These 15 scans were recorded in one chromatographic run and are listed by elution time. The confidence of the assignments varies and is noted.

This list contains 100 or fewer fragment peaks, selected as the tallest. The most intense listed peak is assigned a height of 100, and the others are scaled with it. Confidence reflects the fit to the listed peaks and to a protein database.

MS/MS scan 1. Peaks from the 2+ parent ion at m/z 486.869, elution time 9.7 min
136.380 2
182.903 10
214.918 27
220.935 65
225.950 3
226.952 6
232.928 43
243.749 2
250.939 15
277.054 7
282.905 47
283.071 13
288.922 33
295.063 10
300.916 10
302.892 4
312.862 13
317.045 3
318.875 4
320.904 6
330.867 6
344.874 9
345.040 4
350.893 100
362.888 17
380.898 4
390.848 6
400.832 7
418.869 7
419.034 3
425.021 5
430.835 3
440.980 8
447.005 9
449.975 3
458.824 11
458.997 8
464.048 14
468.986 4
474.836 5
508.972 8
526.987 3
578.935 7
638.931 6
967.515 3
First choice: no peptide assigned

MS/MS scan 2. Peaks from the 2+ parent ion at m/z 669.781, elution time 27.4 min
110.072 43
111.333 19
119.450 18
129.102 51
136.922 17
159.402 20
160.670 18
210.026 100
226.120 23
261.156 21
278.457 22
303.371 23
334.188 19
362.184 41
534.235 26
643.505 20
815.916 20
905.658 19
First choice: (pyro)-QLHGDGNEDENK (confidence 65%)
Identified fragments: y2+ = 261.156; b3+ = 362.184; b5+ = 534.235; y1-H2O+ = 129.102; a3+ = 334.188; Imm-H = 110.072

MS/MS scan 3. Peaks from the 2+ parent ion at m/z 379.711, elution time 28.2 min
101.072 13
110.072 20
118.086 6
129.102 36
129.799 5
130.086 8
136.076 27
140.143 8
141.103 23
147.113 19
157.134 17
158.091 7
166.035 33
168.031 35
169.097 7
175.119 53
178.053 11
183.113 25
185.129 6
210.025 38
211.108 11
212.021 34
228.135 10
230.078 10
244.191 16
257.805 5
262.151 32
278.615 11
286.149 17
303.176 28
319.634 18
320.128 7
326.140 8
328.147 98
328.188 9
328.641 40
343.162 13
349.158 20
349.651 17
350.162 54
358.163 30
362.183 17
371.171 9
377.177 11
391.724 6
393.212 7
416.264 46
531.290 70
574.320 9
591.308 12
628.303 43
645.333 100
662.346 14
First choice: LNDLGAR (confidence 85%)
Monoisotopic mass: 757.4083 Da
Explained intensity: 32%
Identified fragments: y1+ = 175.119; y3+ = 303.176; y4+ = 416.264; y5+ = 531.290; y6+ = 645.333; b2+ = 228.135; b3+ = 343.162; y1-NH3+ = 158.091; y3-NH3+ = 286.149; y6-NH3+ = 628.303; b2-NH3+ = 211.108

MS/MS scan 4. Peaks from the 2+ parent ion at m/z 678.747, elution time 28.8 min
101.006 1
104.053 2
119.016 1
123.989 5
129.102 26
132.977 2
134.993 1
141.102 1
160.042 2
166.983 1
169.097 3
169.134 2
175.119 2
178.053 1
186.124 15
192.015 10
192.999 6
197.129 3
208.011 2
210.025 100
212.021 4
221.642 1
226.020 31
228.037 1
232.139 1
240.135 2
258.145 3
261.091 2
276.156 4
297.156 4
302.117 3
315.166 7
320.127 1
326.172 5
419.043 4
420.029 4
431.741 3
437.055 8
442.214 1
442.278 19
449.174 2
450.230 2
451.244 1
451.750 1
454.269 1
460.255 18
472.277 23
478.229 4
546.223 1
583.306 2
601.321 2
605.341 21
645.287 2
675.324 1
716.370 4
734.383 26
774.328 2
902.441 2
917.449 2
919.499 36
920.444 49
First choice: unassigned

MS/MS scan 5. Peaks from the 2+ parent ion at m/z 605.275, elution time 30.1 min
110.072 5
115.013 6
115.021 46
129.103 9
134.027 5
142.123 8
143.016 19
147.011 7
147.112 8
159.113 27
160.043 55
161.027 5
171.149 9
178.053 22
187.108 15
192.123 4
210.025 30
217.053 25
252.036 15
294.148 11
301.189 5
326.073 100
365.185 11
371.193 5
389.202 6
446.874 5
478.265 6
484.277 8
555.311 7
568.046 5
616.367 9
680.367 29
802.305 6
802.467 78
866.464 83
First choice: not identified

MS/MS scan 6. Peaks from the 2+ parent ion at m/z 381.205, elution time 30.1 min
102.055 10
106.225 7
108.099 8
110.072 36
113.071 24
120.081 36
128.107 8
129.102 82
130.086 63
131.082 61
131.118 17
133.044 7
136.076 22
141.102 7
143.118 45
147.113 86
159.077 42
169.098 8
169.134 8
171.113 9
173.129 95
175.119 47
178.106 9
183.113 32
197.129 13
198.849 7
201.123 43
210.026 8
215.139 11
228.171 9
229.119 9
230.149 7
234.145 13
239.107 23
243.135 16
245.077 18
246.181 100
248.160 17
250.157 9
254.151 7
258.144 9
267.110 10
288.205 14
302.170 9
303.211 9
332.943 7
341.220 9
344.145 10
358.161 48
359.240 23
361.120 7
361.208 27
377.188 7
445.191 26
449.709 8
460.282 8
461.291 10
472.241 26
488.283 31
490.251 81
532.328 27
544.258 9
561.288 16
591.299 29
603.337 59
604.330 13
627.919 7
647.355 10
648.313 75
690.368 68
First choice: ASIEDVK (confidence 95%)
Monoisotopic mass: 760.3967 Da
Explained intensity: 46%
Identified fragments: y1+ = 147.113; y2+ = 246.181; y3+ = 361.208; y4+ = 490.251; y5+ = 603.337; y5++ = 302.170; y6+ = 690.368; b2+ = 159.077; y1-H2O+ = 129.102; y1-NH3+ = 130.086; y2-H2O+ = 228.171; y4-H2O+ = 472.241; b3-H2O+ = 254.151; a2+ = 131.082; EDV internal = 344.145; IED internal = 358.161; SIED internal = 445.191; Imm-E = 102.055

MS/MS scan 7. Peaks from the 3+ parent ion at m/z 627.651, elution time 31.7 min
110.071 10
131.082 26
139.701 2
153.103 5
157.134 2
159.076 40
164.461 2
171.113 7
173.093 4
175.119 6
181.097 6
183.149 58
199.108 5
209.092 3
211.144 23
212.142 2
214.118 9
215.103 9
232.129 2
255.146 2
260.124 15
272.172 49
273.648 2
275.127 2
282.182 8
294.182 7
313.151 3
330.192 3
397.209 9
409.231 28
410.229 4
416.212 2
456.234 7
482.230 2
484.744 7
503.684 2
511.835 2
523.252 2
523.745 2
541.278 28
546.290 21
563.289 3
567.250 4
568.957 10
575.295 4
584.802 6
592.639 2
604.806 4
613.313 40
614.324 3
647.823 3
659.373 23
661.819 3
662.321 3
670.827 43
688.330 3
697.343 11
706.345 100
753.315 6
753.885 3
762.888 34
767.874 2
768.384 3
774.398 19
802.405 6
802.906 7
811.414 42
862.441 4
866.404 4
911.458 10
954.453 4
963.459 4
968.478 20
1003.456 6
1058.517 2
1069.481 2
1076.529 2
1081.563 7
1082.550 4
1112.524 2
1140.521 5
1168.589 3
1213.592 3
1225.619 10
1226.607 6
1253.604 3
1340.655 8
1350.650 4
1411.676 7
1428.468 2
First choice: no reliable match

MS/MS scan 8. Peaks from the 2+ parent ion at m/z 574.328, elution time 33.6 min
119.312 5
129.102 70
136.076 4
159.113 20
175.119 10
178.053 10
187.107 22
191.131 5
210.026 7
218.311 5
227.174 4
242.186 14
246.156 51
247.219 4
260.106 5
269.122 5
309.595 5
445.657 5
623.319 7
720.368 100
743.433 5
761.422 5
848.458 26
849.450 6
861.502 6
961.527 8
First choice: SVIKPYVDAR (confidence 95%)
Monoisotopic mass: 1146.6397 Da
Explained intensity: 62%
Identified fragments: y1+ = 175.119; y2+ = 246.156; y5+ = 623.319; y6+ = 720.368; y7+ = 848.458; b2+ = 187.107; a2+ = 159.113; IK internal = 242.186; Imm-Y = 136.076

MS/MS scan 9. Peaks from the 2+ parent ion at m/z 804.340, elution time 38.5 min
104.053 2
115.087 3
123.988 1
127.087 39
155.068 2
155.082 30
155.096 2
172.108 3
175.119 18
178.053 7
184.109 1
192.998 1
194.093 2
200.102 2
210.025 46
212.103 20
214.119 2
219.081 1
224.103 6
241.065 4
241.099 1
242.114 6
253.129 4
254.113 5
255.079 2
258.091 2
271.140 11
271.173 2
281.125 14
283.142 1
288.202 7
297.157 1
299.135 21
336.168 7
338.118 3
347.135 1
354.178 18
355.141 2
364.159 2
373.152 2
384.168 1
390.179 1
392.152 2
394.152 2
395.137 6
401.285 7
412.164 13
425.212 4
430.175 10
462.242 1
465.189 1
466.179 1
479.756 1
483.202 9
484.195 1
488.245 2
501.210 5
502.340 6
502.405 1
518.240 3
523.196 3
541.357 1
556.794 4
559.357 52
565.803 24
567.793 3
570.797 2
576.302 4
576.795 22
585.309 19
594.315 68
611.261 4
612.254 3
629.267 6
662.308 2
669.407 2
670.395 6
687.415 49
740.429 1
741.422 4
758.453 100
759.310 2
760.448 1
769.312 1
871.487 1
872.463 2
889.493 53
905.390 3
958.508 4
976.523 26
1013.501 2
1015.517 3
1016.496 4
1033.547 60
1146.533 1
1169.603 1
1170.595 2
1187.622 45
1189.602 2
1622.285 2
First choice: unknown

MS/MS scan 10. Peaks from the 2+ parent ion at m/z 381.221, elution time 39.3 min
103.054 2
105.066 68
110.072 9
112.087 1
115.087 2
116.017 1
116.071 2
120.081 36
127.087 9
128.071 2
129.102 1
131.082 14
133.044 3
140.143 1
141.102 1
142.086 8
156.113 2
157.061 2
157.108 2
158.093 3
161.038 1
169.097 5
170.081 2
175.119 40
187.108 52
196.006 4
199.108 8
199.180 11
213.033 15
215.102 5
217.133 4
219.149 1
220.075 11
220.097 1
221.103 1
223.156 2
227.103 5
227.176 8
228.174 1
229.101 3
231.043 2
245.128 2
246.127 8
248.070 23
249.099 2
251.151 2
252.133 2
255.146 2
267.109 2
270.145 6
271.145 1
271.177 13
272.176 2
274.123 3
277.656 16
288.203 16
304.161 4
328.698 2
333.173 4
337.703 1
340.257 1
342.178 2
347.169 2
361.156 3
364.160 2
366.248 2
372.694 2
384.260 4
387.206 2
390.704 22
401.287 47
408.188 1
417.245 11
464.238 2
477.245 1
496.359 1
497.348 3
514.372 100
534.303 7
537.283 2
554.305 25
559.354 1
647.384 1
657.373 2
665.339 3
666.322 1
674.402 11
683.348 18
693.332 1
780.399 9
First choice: unknown

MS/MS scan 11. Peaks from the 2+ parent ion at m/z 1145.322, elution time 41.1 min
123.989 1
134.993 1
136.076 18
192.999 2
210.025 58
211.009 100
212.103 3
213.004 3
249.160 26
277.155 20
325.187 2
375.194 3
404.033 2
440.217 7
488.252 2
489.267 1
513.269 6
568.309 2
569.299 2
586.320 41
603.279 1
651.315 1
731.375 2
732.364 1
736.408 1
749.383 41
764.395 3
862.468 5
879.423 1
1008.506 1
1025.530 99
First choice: none found

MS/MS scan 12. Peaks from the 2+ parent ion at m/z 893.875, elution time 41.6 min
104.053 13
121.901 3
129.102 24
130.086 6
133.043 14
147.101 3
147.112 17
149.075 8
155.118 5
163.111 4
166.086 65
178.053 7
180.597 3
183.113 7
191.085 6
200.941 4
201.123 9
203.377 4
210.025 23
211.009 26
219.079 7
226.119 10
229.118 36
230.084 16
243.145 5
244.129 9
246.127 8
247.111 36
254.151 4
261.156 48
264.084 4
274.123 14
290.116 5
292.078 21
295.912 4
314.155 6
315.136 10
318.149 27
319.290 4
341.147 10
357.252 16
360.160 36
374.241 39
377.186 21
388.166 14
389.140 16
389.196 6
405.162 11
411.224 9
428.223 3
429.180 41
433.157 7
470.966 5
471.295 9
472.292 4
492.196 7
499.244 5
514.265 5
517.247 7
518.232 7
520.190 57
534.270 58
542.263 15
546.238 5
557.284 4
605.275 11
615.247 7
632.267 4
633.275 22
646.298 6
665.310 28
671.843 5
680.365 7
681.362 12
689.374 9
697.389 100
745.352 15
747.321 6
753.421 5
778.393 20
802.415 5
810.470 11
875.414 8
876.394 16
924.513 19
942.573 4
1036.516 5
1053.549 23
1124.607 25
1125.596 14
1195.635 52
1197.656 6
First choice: no reliable match

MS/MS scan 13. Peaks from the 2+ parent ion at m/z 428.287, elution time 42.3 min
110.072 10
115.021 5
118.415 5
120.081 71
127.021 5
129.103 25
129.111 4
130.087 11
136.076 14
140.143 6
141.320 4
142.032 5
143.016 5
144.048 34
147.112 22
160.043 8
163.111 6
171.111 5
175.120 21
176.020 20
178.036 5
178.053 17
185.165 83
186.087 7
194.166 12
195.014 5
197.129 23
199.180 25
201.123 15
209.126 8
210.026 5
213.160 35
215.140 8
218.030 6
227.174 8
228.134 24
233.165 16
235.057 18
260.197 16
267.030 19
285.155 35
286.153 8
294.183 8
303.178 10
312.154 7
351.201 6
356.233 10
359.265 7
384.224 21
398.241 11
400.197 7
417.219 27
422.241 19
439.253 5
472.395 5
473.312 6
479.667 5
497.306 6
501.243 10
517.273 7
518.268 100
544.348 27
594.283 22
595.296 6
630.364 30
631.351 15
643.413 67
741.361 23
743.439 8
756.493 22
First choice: VLVANVLK (confidence 98%)
Monoisotopic mass: 854.5589 Da
Explained intensity: 33%
Identified fragments: y1+ = 147.112; y2+ = 260.197; y3+ = 359.265; y4+ = 473.312; y5+ = 544.348; y6+ = 643.413; y7+ = 756.493; b2+ = 213.160; b5+ = 497.306; y1-H2O+ = 129.103; y1-NH3+ = 130.087; a2+ = 185.165; VAN internal = 285.155; VANV internal = 384.224; LVAN internal = 398.241

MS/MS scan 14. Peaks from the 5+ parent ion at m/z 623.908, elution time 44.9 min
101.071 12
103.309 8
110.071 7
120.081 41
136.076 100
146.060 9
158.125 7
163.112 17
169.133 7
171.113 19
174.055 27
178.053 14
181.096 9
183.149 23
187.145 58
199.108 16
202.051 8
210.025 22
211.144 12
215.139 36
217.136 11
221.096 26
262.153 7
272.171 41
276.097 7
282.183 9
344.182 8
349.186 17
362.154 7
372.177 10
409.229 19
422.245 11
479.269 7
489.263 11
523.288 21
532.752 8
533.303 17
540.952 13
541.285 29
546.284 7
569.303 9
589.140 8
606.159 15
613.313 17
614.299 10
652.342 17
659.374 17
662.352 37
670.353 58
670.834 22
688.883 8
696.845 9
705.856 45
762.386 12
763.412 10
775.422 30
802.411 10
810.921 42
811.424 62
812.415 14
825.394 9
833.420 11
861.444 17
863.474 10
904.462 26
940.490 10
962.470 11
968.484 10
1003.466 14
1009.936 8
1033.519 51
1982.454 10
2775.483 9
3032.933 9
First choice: unknown

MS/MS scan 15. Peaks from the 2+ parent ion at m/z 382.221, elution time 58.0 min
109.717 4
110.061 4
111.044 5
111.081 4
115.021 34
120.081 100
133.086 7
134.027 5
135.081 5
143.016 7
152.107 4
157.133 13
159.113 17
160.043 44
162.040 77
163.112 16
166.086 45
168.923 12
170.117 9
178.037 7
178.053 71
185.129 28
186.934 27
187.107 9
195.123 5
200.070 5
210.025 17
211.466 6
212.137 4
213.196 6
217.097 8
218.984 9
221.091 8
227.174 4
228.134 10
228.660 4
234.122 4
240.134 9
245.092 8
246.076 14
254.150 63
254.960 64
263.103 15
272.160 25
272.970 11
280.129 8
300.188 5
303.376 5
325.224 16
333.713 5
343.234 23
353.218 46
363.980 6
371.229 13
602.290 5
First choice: LASVINF (confidence 80%)
Identified fragments: y1+ = 166.086; y2+ = 280.129; b2+ = 185.129; b3+ = 272.160; b4+ = 371.229; y2-NH3+ = 263.103; b3-H2O+ = 254.150; b4-H2O+ = 353.218; a2+ = 157.133; a4+ = 343.234; Imm-F = 120.081

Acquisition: Digestion protease: trypsin. Mass spectrometer: Q Exactive. Fragmentation method: HCD.